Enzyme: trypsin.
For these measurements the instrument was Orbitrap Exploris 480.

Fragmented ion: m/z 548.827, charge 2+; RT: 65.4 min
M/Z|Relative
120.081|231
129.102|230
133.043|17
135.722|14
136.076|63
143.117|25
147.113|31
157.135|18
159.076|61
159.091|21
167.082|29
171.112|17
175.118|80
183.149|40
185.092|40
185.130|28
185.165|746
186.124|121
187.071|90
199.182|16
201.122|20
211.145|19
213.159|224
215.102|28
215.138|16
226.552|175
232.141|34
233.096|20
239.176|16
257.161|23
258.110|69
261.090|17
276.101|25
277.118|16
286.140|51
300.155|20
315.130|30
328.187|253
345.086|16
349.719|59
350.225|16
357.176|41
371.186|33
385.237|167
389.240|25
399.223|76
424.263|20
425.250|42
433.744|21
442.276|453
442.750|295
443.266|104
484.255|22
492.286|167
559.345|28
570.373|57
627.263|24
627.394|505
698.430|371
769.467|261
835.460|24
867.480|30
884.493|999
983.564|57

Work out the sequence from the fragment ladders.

The uncharged mass of the precursor at m/z 548.827 (2+) is 1095.639 Da.

y series, reading in from the C-terminus, initial value water plus a proton (19.018):
y1 175.118: +156.100 = R
y2 232.141: +57.023 = G
y4 442.276: +210.135 = tentatively L/I + P, order unknown
y5 570.373: +128.097 = K
y6 627.394: +57.021 = G
y7 698.430: +71.036 = A
y8 769.467: +71.037 = A
y9 884.493: +115.026 = D
y10 983.564: +99.071 = V
MH+ minus the last y ion: 113.08 = L/I

b series (read from the N-terminus; start 1.007, a proton):
b2 213.159: +212.152 = tentatively L/I + V, order unknown
b3 328.187: +115.028 = D
b4 399.223: +71.036 = A

That gives LVDAAGK{210.135}GR; these steps do not settle the rest. L stands for leucine or isoleucine, which have the same mass.

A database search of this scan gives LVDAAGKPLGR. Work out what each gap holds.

The gap of 210.135 is PL, calculated 210.137.
Peptide mass: 1095.640 Da (calculated).

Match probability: 99%
Peak labels:
mz,ion
175.118,y1+ +R
232.141,y2+ +G
442.276,y4+ +PL
570.373,y5+ +K
627.394,y6+ +G
698.430,y7+ +A
349.719,y7++
769.467,y8+ +A
385.237,y8++
884.493,y9+ +D
442.750,y9++
983.564,y10+ +V
492.286,y10++
213.159,b2+ +LV
328.187,b3+ +D
399.223,b4+ +A
424.263,y4-H2O+
425.250,y4-NH3+
433.744,y9-H2O++
185.165,a2+
143.117,internal LG-CO
159.076,internal DA-CO
171.112,internal LG
183.149,internal PL-CO
186.124,internal GK
187.071,internal DA
211.145,internal PL
215.102,internal VD
257.161,internal AGK
258.110,internal DAA
286.140,internal VDA
315.130,internal DAAG
357.176,internal VDAA